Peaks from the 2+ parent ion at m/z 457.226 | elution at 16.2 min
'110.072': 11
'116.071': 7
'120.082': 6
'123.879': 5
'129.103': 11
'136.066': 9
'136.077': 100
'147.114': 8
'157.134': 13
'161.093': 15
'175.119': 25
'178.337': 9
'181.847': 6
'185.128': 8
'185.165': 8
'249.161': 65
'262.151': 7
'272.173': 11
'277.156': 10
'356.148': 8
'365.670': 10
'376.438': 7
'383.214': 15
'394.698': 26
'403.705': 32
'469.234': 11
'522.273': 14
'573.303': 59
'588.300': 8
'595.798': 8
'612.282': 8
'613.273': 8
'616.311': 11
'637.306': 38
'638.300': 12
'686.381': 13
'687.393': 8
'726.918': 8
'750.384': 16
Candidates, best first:
1. YLDM(ox)ISR (near certain)
Modifications: oxidation on M4; Chemical formula: C39H64N10O13S; Monoisotopic mass: 912.4375 Da; Intensity explained: 53%; Taxon: Homo sapiens; Order not shown by the fragments: M4-I5
Ion assignments: imm Y 136.08 | a(2) 249.16 | y(5)-CH4SO 573.30 | y(5) 637.31 | y(1) 175.12 | y(6) 750.38 | y(4) 522.27 | y(6)-CH4SO 686.38 | b(2) 277.16 | y(2) 262.15

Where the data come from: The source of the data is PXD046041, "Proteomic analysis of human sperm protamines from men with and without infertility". Sample organism: Homo sapiens. For digestion, trypsin was used. The spectra were recorded on Orbitrap Fusion Lumos.